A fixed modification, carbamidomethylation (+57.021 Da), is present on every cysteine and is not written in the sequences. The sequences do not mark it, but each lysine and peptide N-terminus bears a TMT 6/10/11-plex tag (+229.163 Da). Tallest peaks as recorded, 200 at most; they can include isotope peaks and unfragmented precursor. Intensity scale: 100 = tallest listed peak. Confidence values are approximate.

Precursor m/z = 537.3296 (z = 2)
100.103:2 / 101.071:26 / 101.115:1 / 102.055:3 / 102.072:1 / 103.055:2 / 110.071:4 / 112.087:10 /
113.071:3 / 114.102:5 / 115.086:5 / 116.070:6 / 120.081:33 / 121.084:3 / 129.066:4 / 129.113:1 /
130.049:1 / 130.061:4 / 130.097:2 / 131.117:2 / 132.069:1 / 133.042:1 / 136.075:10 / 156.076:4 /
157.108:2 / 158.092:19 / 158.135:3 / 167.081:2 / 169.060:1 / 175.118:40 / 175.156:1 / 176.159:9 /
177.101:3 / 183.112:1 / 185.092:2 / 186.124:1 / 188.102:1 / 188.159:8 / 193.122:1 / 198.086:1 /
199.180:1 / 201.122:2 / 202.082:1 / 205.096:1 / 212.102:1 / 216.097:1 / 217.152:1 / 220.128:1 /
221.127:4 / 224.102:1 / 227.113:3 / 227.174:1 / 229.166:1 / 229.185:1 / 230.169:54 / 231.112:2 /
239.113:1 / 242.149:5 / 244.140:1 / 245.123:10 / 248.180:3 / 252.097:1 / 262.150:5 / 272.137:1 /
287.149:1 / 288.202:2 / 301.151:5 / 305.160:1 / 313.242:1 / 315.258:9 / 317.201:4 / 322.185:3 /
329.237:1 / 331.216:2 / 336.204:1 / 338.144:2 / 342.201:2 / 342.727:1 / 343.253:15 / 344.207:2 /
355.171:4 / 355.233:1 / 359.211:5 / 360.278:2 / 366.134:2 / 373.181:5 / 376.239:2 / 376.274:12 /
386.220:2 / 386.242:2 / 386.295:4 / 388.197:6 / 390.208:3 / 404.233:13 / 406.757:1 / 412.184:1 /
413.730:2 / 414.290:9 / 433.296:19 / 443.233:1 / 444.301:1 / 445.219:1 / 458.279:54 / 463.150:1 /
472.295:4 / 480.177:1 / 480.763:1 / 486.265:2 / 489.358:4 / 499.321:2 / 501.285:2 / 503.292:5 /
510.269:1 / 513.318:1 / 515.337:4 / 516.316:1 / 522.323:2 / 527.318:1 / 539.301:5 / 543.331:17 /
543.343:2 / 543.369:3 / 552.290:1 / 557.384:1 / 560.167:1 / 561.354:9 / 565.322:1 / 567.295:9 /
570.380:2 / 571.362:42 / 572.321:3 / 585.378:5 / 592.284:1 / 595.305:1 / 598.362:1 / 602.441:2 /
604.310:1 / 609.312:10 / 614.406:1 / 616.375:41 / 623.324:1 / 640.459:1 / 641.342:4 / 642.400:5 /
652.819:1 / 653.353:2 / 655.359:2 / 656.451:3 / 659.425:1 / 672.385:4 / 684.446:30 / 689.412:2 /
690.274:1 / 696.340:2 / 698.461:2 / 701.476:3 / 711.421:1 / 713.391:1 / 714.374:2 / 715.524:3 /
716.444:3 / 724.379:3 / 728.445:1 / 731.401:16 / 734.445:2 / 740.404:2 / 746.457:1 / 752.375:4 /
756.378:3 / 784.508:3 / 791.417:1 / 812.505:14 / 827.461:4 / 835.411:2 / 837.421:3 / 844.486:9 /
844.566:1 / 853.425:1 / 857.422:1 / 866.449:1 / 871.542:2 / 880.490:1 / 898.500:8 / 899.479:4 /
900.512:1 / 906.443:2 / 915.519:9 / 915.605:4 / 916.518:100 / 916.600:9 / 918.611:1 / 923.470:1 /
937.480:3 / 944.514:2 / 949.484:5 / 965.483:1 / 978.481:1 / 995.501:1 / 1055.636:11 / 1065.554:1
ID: LDLINTR - probable
Modified residues: only the fixed ones; Elemental formula: C44[13C]4H85N12[15N]O14; Error: +0.3 ppm; Explained intensity: 35%; Protein match: Echinoderm microtubule-associated protein-like 6 (NEMVEDRAFT_v1g83511, A7RIZ6); Organism: Nematostella vectensis; Neutral mass: 1072.645 Da
What each peak is:
112.087	Imm-R-NH3
129.113	Imm-R
157.108	y1-H2O
158.092	y1-NH3
175.118	y1
230.169	tag ion
315.258	a1
342.201	int DLI
343.253	b1
373.181	y3-NH3
390.208	y3
458.279	b2
486.265	y4-NH3
503.292	y4
543.369	a3
571.362	b3
598.362	y5-H2O
616.375	y5
656.451	a4
684.446	b4
713.391	y6-H2O
714.374	y6-NH3
731.401	y6

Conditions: Sampled organism(s): Nematostella vectensis. The sample: material: decellularized mesoglea (extracellular matrix). Digested with trypsin. The instrument used was Q Exactive.